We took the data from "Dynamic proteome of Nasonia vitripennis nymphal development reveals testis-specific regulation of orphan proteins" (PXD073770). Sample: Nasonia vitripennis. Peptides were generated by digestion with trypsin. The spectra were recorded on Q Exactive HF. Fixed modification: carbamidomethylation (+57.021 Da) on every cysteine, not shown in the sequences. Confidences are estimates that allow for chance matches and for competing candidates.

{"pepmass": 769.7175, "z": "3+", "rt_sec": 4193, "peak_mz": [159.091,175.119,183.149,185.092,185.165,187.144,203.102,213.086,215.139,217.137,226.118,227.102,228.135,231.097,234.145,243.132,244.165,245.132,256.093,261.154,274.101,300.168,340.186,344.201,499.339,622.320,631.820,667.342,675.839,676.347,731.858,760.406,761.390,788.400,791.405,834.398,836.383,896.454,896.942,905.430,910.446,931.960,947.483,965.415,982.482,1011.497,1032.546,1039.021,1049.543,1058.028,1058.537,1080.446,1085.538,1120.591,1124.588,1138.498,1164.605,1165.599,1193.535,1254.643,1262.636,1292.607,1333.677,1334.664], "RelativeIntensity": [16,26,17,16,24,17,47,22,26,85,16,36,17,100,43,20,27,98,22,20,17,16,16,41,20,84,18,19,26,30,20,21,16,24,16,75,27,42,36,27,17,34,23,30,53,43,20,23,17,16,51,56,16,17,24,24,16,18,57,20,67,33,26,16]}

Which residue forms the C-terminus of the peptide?
The residue is lysine (K).

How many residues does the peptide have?
21 residues long.

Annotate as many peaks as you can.
234.145,y2
905.430,y8
1165.599,y10
1262.636,y11
631.820,y11++
1333.677,y12
667.342,y12++
731.858,y13++
788.400,y14++
896.454,y16++
931.960,y17++
982.482,y18++
1039.021,y19++
231.097,b2
213.086,b2-H2O
203.102,a2

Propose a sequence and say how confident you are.
#1 TEITASELEAPFISDRTPDSK (prob. 0.99)

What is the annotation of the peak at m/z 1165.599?
m/z: 1165.599 | Ion: y10 | Description: the last 10 residues (FISDRTPDSK), charge 1+